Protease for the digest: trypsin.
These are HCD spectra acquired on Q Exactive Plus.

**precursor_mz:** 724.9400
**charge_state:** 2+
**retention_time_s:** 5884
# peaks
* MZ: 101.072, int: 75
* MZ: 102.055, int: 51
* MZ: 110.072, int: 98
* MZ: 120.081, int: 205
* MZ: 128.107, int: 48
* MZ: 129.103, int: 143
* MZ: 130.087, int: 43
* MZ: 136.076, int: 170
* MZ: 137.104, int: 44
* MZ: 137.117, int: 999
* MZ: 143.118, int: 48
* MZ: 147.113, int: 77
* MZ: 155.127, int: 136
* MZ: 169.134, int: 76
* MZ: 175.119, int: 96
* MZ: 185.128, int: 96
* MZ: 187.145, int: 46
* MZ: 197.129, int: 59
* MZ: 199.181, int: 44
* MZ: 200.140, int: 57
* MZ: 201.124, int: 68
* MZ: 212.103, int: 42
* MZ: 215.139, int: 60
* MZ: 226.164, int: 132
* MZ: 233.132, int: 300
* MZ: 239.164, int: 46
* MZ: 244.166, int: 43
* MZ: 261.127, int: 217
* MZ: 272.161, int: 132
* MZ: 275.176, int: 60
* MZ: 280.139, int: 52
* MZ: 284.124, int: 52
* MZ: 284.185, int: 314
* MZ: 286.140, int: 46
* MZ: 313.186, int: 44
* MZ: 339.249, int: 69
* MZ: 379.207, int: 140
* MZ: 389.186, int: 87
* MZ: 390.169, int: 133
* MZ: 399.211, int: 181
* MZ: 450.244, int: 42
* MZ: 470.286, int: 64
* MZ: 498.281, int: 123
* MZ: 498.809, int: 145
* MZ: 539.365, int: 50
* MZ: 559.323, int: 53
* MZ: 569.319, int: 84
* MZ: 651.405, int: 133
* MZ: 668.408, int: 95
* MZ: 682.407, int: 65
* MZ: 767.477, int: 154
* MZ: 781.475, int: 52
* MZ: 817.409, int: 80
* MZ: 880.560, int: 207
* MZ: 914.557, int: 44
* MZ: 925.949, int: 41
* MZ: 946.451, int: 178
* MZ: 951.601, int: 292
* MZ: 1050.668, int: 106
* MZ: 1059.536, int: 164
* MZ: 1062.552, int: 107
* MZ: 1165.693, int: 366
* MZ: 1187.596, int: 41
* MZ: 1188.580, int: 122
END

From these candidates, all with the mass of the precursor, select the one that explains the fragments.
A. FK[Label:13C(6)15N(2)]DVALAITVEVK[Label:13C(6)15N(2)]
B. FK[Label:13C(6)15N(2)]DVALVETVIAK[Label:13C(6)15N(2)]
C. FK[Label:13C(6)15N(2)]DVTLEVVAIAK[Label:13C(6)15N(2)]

Option B: FK[Label:13C(6)15N(2)]DVALVETVIAK[Label:13C(6)15N(2)]. The counts of b and y ions that match are 12 for A, 17 for B and 10 for C.

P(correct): 0.99
Fragment matches: [(102.055, "immonium E"), (120.081, "immonium F"), (137.117, "y1-H2O"), (155.127, "y1"), (226.164, "y2"), (284.185, "b2"), (286.140, "DVA internal"), (339.249, "y3"), (399.211, "b3"), (470.286, "a4"), (498.281, "b4"), (539.365, "y5"), (569.319, "b5"), (651.405, "y12^2"), (668.408, "y6"), (682.407, "b6"), (767.477, "y7"), (781.475, "b7"), (880.560, "y8"), (951.601, "y9"), (1050.668, "y10"), (1165.693, "y11")]